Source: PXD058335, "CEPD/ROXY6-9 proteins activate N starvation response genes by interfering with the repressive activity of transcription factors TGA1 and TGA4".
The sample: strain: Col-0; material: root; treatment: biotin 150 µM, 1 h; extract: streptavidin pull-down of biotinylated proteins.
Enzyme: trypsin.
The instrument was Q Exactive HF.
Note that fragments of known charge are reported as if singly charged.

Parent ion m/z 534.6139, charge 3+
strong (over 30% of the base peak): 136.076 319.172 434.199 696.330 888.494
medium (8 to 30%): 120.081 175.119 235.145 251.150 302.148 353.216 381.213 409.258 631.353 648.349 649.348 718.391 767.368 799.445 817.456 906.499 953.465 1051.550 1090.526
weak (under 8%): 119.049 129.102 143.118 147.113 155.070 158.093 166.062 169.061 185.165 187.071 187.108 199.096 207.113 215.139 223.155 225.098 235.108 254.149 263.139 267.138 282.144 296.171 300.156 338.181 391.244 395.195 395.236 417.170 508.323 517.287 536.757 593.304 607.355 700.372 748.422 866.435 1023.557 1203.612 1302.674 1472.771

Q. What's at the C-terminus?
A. Residue: arginine (R).

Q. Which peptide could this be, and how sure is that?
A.
- EGLVIHSVAYVDGSR - 99%

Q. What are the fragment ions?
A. 434.199 -> y4; 136.076 -> Y immonium; 319.172 -> y3; 888.494 -> b9-18; 696.330 -> y6; 1090.526 -> y10; 767.368 -> y7; 953.465 -> y9; 817.456 -> b8-18; 1051.550 -> b10-18; 718.391 -> b7-18; 175.119 -> y1; 251.150 -> internal-IH; 302.148 -> y3-17; 381.213 -> b4-18; 631.353 -> b6-18; 906.499 -> b9; 235.145 -> internal-YV-28; 1302.674 -> y12; 207.113 -> internal-AY-28; 187.071 -> b2; 1203.612 -> y11; 169.061 -> b2-18; 1472.771 -> y14; 536.757 -> y10-18^2; 282.144 -> b3-18; 593.304 -> y11-18^2; 187.108 -> internal-SV; 417.170 -> y4-17; 158.093 -> y1-17; 338.181 -> internal-IHS; 223.155 -> internal-IH-28; 866.435 -> y8; 300.156 -> b3; 267.138 -> y5^2; 225.098 -> internal-HS; 235.108 -> internal-AY; 263.139 -> internal-YV